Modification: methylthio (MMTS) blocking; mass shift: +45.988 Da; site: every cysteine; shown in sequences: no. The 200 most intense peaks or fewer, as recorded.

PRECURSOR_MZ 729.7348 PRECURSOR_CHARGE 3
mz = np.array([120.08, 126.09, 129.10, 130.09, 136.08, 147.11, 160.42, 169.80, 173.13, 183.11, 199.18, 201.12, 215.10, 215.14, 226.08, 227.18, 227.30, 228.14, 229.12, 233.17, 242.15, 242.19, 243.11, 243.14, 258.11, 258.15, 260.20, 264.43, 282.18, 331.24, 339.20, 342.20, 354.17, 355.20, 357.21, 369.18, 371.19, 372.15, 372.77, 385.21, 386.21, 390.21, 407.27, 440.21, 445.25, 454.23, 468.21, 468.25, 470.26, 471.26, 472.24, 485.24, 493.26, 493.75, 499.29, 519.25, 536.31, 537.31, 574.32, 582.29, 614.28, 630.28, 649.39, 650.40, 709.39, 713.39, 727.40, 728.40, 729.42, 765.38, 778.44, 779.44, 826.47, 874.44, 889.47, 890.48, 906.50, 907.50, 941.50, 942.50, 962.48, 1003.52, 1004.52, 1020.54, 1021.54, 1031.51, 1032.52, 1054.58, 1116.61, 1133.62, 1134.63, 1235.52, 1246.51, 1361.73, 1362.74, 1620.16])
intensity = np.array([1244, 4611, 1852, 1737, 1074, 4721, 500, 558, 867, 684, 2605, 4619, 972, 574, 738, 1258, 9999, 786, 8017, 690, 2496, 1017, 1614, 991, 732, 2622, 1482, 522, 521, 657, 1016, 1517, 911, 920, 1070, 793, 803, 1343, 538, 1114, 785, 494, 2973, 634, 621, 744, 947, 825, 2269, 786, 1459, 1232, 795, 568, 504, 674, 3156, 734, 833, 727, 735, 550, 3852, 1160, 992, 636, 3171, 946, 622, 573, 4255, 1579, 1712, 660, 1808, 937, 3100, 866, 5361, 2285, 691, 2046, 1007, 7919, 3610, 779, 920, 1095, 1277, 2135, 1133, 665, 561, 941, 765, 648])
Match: VELQSK[Acetyl]VDLLNQEIEFLK
ID confidence: 90%
Competing matches: none in contention
Modifications: acetylation on K6
Molecular formula: C99H163N23O32
Monoisotopic mass: 2186.1835 Da
Precursor mass error: -0.4 ppm
Intensity explained: 78%
Bonds covered: 15 of 17
Neutral mass: 2186.183 Da
Order not fixed by the main ion series: V1-E2, S5-K6
What each peak is: F immonium 120.08, K(ac)-NH3 immonium 126.09, y1-H2O 129.10, y1-NH3 130.09, y1 147.11, internal-LL-CO 199.18, a2 201.12, internal-VD 215.10, internal-EL-CO 215.14, internal-LL 227.18, internal-LN 228.14, b2 229.12, internal-LQ 242.15, y2-H2O 242.19, internal-NQ 243.11, internal-EL 243.14, internal-QE 258.11, internal-SK[Acetyl] 258.15, y2 260.20, internal-SK[Acetyl]V-H2O 339.20, b3 342.20, b6-H2O²⁺ 355.20, internal-SK[Acetyl]V 357.21, internal-ELQ 371.19, internal-NQE 372.15, internal-K[Acetyl]VD 385.21, internal-QSK[Acetyl] 386.21, internal-IEF 390.21, y3 407.27, b4 470.26, internal-SK[Acetyl]VD 472.24, internal-LNQE 485.24, internal-LQSK[Acetyl] 499.29, internal-EIEF 519.25, y4 536.31, y4 iso1 537.31, y5 649.39, y5 iso1 650.40, b6-H2O 709.39, b6 727.40, b6 iso1 728.40, y6 778.44, y6 iso1 779.44, b7 826.47, y7-NH3 889.47, y7-NH3 iso1 890.48, y7 906.50, y7 iso1 907.50, b8 941.50, b8 iso1 942.50, y8-NH3 1003.52, y8-NH3 iso1 1004.52, y8 1020.54, y8 iso1 1021.54, b9 1054.58, y9-NH3 1116.61, y9 1133.62, y9 iso1 1134.63, y11 1361.73, y11 iso1 1362.74

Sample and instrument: This sample is of Arabidopsis thaliana origin. Conditions of this sample: strain: Col-0; material: seedlings, 7-day-old; extract: streptavidin pull-down of biotinylated proteins, on-bead trypsin digest. The digesting enzyme was trypsin. Run on Orbitrap Exploris 480, fragmented with HCD.